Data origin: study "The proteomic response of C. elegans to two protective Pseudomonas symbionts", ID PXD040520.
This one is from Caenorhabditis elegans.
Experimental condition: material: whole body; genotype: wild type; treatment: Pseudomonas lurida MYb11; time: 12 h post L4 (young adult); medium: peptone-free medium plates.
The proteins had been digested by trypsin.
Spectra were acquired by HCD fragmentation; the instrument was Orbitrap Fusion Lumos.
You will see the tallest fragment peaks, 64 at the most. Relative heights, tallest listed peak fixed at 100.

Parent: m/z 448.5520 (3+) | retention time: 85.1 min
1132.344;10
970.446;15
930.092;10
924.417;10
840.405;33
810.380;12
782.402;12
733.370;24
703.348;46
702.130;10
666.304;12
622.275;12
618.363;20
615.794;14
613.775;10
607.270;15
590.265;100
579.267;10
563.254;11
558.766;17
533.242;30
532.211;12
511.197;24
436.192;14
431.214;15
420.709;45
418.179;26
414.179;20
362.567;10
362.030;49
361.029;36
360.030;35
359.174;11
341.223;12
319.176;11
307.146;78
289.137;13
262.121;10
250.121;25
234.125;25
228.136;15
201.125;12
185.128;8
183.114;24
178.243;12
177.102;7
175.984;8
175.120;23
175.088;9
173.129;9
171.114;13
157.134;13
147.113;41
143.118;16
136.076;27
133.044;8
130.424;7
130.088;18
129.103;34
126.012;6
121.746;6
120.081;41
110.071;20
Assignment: LNFEHLGPEC[+57.0215]K
Probability: 99%
Other candidates: nothing close
PTMs: carbamidomethylation on C10; Chemical formula: C59H90N16O18S; Calculated mass: 1342.6340 Da; Precursor error: +0.1 ppm; Matched intensity: 54%; Cleavages seen: 9 of 10
Labelled peaks: 590.265 is y5+, 307.146 is y2+, 703.348 is y6+, 420.709 is y7++, 147.113 is y1+, 120.081 is Imm-F, 129.103 is y1-H2O+, 840.405 is y7+, 533.242 is y4+, 418.179 is y3-H2O+, 234.125 is internal-NF-CO, 110.071 is Imm-H, 414.179 is internal-FEH, 130.088 is y1-NH3+, 558.766 is y9++, 143.118 is internal-LG-CO, 228.136 is b2+, 607.270 is y10-NH3++, 615.794 is y10++, 436.192 is y3+, 171.114 is internal-LG, 289.137 is y2-H2O+, 262.121 is internal-NF, 133.044 is Imm-C(cam)